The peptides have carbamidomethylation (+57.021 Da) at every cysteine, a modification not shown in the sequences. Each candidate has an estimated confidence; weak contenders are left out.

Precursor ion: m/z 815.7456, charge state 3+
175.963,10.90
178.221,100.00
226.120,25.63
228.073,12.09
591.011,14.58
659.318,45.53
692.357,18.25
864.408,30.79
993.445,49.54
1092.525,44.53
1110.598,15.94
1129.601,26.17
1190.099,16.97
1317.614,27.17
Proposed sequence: K(gg)NVLLANSSSPQVEGDFAMAPR
ID confidence: about even, 60%
Measured neutral mass: 2444.215 Da
Labelled peaks:
m/z 993.445: y_9+
m/z 659.318: y_12++
m/z 1092.525: y_10+
m/z 864.408: y_8+
m/z 1317.614: y_12+
m/z 226.120: PQ internal
m/z 692.357: y_6+
m/z 1110.598: b_10-H2O+

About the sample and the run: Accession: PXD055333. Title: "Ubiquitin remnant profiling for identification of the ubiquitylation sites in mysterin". Taxon: Homo sapiens. Experimental condition: strain: HEK293T; material: cells; genotype: mysterin RING finger and RZ finger mutant (H4014N/H4509A) overexpression; extract: K-ε-GG ubiquitin remnant peptide enrichment. The digesting enzyme was trypsin. The fragmentation method was HCD, and the measurements were made on Orbitrap Fusion Lumos.